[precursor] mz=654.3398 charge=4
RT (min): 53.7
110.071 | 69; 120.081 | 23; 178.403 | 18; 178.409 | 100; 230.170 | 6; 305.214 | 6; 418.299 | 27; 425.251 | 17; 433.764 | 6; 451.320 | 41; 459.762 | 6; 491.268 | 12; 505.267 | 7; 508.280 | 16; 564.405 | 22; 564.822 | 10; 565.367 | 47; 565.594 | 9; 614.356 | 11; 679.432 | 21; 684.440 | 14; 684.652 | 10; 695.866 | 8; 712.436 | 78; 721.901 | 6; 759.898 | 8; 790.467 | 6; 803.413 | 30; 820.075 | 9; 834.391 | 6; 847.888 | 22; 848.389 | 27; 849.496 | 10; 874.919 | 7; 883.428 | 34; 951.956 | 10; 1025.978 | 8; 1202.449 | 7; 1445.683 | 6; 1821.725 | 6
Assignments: none
Best hit: unknown
Precursor neutral mass: 2613.330 Da

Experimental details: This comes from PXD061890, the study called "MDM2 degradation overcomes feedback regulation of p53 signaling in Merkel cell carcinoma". The sample material stems from Homo sapiens. The protease here was trypsin. These are HCD spectra acquired on Orbitrap Fusion Lumos.